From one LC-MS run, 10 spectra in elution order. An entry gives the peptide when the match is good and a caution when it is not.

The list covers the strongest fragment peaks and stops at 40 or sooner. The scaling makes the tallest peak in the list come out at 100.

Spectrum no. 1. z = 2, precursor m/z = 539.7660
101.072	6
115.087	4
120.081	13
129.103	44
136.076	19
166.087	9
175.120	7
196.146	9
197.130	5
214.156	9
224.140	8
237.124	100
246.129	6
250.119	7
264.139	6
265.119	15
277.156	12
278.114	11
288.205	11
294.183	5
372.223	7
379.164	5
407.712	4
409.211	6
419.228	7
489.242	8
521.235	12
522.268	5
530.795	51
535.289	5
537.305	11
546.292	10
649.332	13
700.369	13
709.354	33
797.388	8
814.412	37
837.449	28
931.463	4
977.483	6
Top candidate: KQM(ox)EEELR
Probability correct: 90%
Monoisotopic mass: 1077.5125 Da
Error: +4.6 ppm
Bond coverage: 3 of 7
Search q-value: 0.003
Source protein: PAS domain S-box-containing protein/diguanylate cyclase (GGDEF) domain-containing protein (SAMN02745219_03215, A0A1M6LQD4)
Annotated peaks: y1 at 175.120, y2 at 288.205, y4 at 546.292, Imm-Q at 101.072

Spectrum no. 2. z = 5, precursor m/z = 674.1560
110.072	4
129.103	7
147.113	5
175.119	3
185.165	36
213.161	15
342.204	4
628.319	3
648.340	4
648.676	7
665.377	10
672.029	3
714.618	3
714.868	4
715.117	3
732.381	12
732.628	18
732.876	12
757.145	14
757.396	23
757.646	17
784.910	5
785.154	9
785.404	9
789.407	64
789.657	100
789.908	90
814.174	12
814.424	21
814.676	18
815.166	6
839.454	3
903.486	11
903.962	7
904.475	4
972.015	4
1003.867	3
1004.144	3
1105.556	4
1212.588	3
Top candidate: LVEVAEREGAEAVAHGATGKGNDQVRFELSVK
Probability correct: 90%
Monoisotopic mass: 3365.7328 Da
Error: +3.2 ppm
Bond coverage: 8 of 31
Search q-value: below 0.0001
Source protein: Argininosuccinate synthase (argG, A0A1M6J1U4)
Annotated peaks: y1 at 147.113, y15++ at 839.454, y17++ at 903.486, y18++ at 972.015, y18+++ at 648.340, y19+++ at 672.029, y24+++ at 814.424, b2 at 213.161, b3 at 342.204, y1-H2O at 129.103, a2 at 185.165, Imm-H at 110.072, y18+++ M+1 at 648.676

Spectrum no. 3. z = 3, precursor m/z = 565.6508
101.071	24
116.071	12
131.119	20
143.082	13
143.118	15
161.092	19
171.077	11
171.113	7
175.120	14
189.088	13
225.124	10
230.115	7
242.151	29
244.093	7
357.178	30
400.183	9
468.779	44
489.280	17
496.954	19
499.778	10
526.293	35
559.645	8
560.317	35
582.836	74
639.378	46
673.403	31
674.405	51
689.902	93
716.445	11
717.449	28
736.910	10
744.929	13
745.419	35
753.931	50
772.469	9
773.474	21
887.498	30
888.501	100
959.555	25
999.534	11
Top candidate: STQTILDAANHVIRR
Probability correct: 99%
Monoisotopic mass: 1693.9224 Da
Error: +4.8 ppm
Bond coverage: 7 of 14
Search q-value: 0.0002
Source protein: ATP-dependent DNA helicase (SAMN02745219_02421, A0A1M6IUB1)
Annotated peaks: y1 at 175.120, y8++ at 468.779, y9++ at 526.293, y10++ at 582.836, y11++ at 639.378, y12++ at 689.902, y13++ at 753.931, b2 at 189.088, y13-H2O++ at 744.929, y13-NH3++ at 745.419, b2-H2O at 171.077, b4-H2O at 400.183, a2 at 161.092, p-H2O+++ at 559.645, int. AA at 143.082, int. TQ at 230.115, Imm-Q at 101.071

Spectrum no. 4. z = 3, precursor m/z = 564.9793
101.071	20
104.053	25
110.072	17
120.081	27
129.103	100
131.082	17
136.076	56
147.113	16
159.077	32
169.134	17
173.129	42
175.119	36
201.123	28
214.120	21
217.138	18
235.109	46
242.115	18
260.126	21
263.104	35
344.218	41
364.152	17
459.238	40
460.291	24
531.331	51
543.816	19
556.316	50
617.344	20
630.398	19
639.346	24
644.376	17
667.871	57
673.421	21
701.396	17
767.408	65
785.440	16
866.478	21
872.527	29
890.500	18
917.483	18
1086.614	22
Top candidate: TGTVTFDVAQAVKEVK
Probability correct: 99%
Monoisotopic mass: 1691.9094 Da
Error: +3.9 ppm
Bond coverage: 8 of 15
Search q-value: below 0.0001
Source protein: Large ribosomal subunit protein uL1 (rplA, A0A1M6LZI2)
Annotated peaks: y1 at 147.113, y6 at 673.421, y8 at 872.527, y10 at 1086.614, y10++ at 543.816, y11++ at 617.344, y12++ at 667.871, b2 at 159.077, b3 at 260.126, y1-H2O at 129.103, b3-H2O at 242.115, a2 at 131.082, int. TFD at 364.152, Imm-Q at 101.071, Imm-F at 120.081

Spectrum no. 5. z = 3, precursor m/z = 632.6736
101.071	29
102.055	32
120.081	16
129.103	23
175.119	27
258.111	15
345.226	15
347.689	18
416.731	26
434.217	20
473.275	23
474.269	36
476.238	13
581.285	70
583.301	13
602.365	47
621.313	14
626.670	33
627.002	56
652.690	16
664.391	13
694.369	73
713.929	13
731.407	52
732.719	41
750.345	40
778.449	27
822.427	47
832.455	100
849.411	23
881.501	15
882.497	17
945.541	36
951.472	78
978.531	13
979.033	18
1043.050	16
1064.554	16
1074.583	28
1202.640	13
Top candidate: GATSLTYKELINSLEEK
Probability correct: 40%
Other possibilities: TKFVTMNEIAERLESK - 15%
Another sequence also explains some of the peaks.
Annotated peaks (best match): y7 at 832.455, y7++ at 416.731, y8 at 945.541, y8++ at 473.275, y9 at 1074.583, y10 at 1202.640, b8 at 822.427, b9 at 951.472, b9++ at 476.238, b10 at 1064.554, y1-H2O at 129.103, a2 at 101.071, p-H2O+++ at 626.670, p-NH3+++ at 627.002, Imm-E at 102.055

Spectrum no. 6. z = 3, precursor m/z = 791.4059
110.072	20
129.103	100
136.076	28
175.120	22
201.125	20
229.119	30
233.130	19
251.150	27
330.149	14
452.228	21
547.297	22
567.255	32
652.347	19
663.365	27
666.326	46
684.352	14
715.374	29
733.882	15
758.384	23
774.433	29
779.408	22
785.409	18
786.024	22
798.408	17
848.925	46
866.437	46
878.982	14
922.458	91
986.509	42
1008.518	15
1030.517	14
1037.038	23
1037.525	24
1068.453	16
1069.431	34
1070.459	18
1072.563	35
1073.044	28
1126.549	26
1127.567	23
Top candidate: VEATKFTEVGYVGRDVESMVR
Probability correct: 90%
Monoisotopic mass: 2371.1842 Da
Error: +4.9 ppm
Bond coverage: 10 of 20
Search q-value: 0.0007
Annotated peaks: y1 at 175.120, y12++ at 684.352, y13++ at 733.882, y14++ at 798.408, y15++ at 848.925, y16++ at 922.458, y17++ at 986.509, y18++ at 1037.038, y19++ at 1072.563, y19+++ at 715.374, y20+++ at 758.384, b2 at 229.119, y9-H2O at 1030.517, a2 at 201.125, p-H2O+++ at 785.409, Imm-Y at 136.076
Likely interfering peptide: IHMEEDAGKLIHQGTIATSPYSLVDYNR (4+, m/z 790.40): b2 at 251.150, y3 at 452.228, y4 at 567.255, y5 at 666.326, y6 at 779.408

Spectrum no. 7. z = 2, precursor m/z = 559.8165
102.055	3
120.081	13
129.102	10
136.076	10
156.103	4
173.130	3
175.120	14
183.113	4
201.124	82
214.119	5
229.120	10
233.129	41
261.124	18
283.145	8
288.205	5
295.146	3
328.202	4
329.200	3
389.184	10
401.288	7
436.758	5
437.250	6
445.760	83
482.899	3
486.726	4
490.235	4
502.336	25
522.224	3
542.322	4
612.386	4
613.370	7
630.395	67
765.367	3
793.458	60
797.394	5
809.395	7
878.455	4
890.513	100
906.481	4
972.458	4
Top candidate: DIPYQTLIR
Probability correct: 99%
Monoisotopic mass: 1117.6132 Da
Error: +4.7 ppm
Bond coverage: 7 of 8
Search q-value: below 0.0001
Source protein: Uncharacterized protein (GFC01_09490, A0A6N7ISK4)
Annotated peaks: y1 at 175.120, y2 at 288.205, y3 at 401.288, y4 at 502.336, y5 at 630.395, y6 at 793.458, y7 at 890.513, y7++ at 445.760, b2 at 229.120, y5-H2O at 612.386, y5-NH3 at 613.370, y7-H2O++ at 436.758, y7-NH3++ at 437.250, a2 at 201.124, int. PY-CO at 233.129, int. PY at 261.124, int. PYQ at 389.184, int. PYQT at 490.235, Imm-Y at 136.076

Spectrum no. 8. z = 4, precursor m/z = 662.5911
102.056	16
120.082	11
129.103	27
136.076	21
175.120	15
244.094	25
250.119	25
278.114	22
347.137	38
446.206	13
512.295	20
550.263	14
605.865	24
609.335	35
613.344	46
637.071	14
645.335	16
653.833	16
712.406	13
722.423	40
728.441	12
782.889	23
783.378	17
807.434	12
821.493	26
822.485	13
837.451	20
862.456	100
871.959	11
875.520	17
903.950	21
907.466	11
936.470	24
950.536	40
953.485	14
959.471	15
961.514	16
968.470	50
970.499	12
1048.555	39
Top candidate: RAGINTVEELIQRNEEDM(ox)MKVR
Probability correct: 45%
Other possibilities: RAGINTVEELIQRNEEDMM(ox)KVR - 40%
The peaks do not settle the modification site.
Source protein: DNA-directed RNA polymerase subunit alpha (rpoA, A0A1M6GAI9)
Annotated peaks (best match): y1 at 175.120, y12++ at 782.889, y14++ at 903.950, y15++ at 968.470, b5 at 512.295, b6 at 613.344, b7 at 712.406, b9 at 970.499, b15++ at 862.456, y15-CH4SO++ at 936.470, y15-H2O++ at 959.471, Imm-E at 102.056

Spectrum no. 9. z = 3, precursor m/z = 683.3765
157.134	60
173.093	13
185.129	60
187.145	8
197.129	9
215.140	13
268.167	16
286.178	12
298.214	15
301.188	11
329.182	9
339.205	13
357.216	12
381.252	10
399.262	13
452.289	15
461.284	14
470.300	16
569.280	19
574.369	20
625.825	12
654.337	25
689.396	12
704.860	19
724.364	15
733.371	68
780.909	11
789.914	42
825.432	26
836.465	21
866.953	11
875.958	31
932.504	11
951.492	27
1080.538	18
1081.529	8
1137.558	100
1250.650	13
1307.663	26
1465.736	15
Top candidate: ALITALGTGIGEDFDISKAR
Probability correct: 50%
Other possibilities: ALITALGTGIGEDFDLSKAR - 50%
The I/L forms fit the peaks equally well.
Annotated peaks (best match): y4 at 461.284, y5 at 574.369, y6 at 689.396, y7 at 836.465, y8 at 951.492, y9 at 1080.538, y10 at 1137.558, y10++ at 569.280, y11 at 1250.650, y11++ at 625.825, y12 at 1307.663, y12++ at 654.337, y13++ at 704.860, y14 at 1465.736, y14++ at 733.371, y15++ at 789.914, y16++ at 825.432, y17++ at 875.958, y18++ at 932.504, b2 at 185.129, b3 at 298.214, b4 at 399.262, b5 at 470.300, y14-H2O++ at 724.364, y15-H2O++ at 780.909, y17-H2O++ at 866.953, b4-H2O at 381.252, b5-H2O at 452.289, a2 at 157.134, int. TA at 173.093, int. IT-CO at 187.145, int. IT-H2O at 197.129, int. IT at 215.140, int. ITA-H2O at 268.167, int. ITA at 286.178, int. LGTG at 329.182

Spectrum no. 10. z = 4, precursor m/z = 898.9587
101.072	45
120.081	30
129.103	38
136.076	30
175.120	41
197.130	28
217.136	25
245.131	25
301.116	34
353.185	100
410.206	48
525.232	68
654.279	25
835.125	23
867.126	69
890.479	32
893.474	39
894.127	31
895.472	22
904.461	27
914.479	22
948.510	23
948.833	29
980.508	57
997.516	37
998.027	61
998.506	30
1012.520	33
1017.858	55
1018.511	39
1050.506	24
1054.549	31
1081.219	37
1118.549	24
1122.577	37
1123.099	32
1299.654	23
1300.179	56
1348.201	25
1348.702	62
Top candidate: (pyro)-QIQGDEPFPPAWHISVELAQPLRYGENPHQR
Probability correct: 90%
Monoisotopic mass: 3591.7647 Da
Error: +11.4 ppm
Bond coverage: 10 of 30
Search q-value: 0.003
Source protein: Bifunctional purine biosynthesis protein PurH (purH, A0A1M6IV41)
Annotated peaks: y1 at 175.120, y15++ at 904.461, y17++ at 997.516, y19++ at 1122.577, y22++ at 1299.654, y23++ at 1348.201, y25+++ at 980.508, b3 at 353.185, b4 at 410.206, b5 at 525.232, b6 at 654.279, y11-H2O at 1348.702, y15-H2O++ at 895.472, a2 at 197.130, int. PF-CO at 217.136, int. PF at 245.131, int. QGD at 301.116, Imm-Q at 101.072, Imm-F at 120.081, Imm-Y at 136.076

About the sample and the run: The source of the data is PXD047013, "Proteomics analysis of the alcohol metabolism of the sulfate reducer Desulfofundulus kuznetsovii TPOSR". Origin (species): Desulfofundulus sp. TPOSR. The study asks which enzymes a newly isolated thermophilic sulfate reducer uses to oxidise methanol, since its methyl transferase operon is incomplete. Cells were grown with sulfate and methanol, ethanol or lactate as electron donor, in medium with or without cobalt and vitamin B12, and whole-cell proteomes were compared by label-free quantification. Cell pellets sonicated in Tris-HCl, reduced (DTT), denatured (urea), alkylated (acrylamide), protein aggregation capture on magnetic beads, trypsin digestion, C8 cleanup; nanoLC C18 50 min gradient, Orbitrap Exploris 480 MS/MS, label-free quantification. Recorded for this sample: strain: TPOSR (DSM 110707); genome: GCF_011393055.1; material: cells; treatment: lactate (20 mM) as electron donor; time: mid-exponential phase. Peptides were produced with trypsin as the protease. Instrument: Orbitrap Exploris 480; fragmentation: HCD.